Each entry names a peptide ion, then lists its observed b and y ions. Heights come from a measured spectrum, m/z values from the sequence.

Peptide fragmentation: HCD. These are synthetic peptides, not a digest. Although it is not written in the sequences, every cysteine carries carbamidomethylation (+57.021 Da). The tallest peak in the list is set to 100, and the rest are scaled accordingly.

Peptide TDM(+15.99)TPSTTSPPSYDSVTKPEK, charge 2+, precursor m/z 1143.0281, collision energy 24
364.117 8 b3
373.208 59 y3
465.165 21 b4
501.303 13 y4
602.351 11 y5
788.451 26 y7
851.345 10 b8
903.478 7 y8
910.949 93 y17 2+
938.377 28 b9
961.473 21 y18 2+
1034.991 56 y19 2+
1069.975 7 b20 2+
1153.573 5 y10
1250.626 10 y11
1347.679 100 y12
1434.711 41 y13
1497.605 8 b14
1535.759 23 y14
1636.807 10 y15
1820.891 25 y17
1912.848 11 b18

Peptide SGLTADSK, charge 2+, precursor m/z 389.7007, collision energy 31
145.061 24 b2
147.113 82 y1
234.145 99 y2
258.145 25 b3
349.172 31 y3
420.209 31 y4
521.257 100 y5
634.341 20 y6
691.362 19 y7

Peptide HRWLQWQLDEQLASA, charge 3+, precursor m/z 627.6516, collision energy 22
177.087 55 y2
248.124 9 y3
361.208 3 y4
518.267 5 b7 2+
574.809 7 b8 2+
632.323 10 b9 2+
696.844 9 b10 2+
721.389 2 b5
760.873 99 b11 2+
817.415 72 b12 2+
852.934 100 b13 2+
896.450 8 b14 2+

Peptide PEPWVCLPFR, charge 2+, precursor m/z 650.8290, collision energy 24
227.103 21 b2
419.240 4 y3
489.255 1 y7 2+
510.235 2 b4
532.324 2 y4
537.781 100 y8 2+
602.303 2 y9 2+
609.303 2 b5
692.355 9 y5
791.423 8 y6
977.503 3 y7
1074.555 35 y8

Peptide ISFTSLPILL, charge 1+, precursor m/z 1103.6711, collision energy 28
201.123 3 b2
245.186 17 y2
348.192 3 b3
358.270 2 y3
449.239 7 b4
455.323 100 y4
536.271 19 b5
568.407 11 y5
649.356 13 b6
746.408 6 b7
859.492 6 b8
972.576 4 b9

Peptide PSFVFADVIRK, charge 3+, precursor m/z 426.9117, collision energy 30
147.113 6 y1
185.092 28 b2
208.653 3 y3 2+
258.187 40 y4 2+
303.214 21 y2
315.700 18 y5 2+
332.160 63 b3
351.219 15 y6 2+
416.298 89 y3
424.753 29 y7 2+
431.229 86 b4
474.287 21 y8 2+
515.366 59 y4
547.821 11 y9 2+
578.297 27 b5
591.338 19 y10 2+
630.393 100 y5
649.334 4 b6
701.430 70 y6
764.361 10 b7
848.499 60 y7
947.567 16 y8

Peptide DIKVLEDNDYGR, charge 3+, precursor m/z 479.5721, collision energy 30
175.119 17 y1
198.106 3 y3 2+
229.118 23 b2
232.140 64 y2
357.213 11 b3
395.204 100 y3
456.282 43 b4
510.231 54 y4
569.366 22 b5
604.799 21 y10 2+
624.274 27 y5
698.408 7 b6
739.301 21 y6
813.435 10 b7
868.343 6 y7
981.427 10 y8
1042.505 2 b9
1080.496 3 y9

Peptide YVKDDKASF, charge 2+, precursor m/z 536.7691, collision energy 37
166.086 55 y1
253.118 49 y2
263.139 23 b2
324.155 2 y3
375.195 2 b6 2+
391.234 2 b3
405.703 44 y7 2+
410.714 3 b7 2+
452.250 22 y4
454.230 6 b8 2+
455.237 15 y8 2+
506.261 9 b4
567.277 22 y5
621.288 9 b5
682.304 49 y6
749.383 6 b6
810.399 100 y7
820.420 6 b7
907.452 2 b8
909.468 11 y8